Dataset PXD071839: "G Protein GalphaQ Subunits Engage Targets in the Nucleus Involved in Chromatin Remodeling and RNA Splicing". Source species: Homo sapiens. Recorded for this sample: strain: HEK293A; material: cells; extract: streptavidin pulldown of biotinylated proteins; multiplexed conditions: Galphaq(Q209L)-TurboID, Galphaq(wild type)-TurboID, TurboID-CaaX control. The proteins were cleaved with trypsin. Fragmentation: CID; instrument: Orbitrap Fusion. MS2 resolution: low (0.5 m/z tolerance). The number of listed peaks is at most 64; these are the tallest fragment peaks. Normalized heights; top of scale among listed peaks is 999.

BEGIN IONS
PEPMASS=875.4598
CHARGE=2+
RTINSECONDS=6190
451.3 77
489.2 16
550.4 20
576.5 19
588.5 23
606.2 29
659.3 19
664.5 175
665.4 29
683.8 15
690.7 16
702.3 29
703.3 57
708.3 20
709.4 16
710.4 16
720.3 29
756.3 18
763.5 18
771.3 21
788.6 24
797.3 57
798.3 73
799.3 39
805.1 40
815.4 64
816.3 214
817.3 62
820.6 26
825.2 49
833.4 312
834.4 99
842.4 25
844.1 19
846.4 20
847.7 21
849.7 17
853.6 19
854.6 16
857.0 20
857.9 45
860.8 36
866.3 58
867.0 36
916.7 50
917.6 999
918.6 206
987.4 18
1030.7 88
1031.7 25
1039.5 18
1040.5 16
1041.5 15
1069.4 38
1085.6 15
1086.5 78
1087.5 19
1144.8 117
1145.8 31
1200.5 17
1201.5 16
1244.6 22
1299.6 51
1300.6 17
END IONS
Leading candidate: SSGC(+57.02)DVNLPGVNVK(+304.21)
Certainty: high, 99%
Modifications: carbamidomethylation on C4 and a TMTpro tag on K14
Chemical formula: C67[13C]7H125N19[15N]2O25S
Bonds covered: 9 of 13
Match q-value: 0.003
Protein match: Neuroblast differentiation-associated protein AHNAK (AHNAK, Q09666)
Observed mass: 1748.905 Da
Assignments: 451.3 (y(1)); 550.4 (y(2)); 606.2 (b(6)); 664.5 (y(3)); 665.4 (y(3) 13C); 702.3 (b(7)-18); 703.3 (b(7)-17); 720.3 (b(7)); 763.5 (y(4)); 788.6 (y(12)(2+)); 815.4 (b(8)-18); 816.3 (b(8)-17); 817.3 (b(8)-17 13C); 820.6 (y(5)); 833.4 (b(8)); 834.4 (b(8) 13C); 917.6 (y(6)); 918.6 (y(6) 13C); 987.4 (b(10)); 1030.7 (y(7)); 1031.7 (y(7) 13C); 1069.4 (b(11)-17); 1086.5 (b(11)); 1087.5 (b(11) 13C); 1144.8 (y(8)); 1145.8 (y(8) 13C); 1200.5 (b(12)); 1201.5 (b(12) 13C); 1299.6 (b(13)); 1300.6 (b(13) 13C)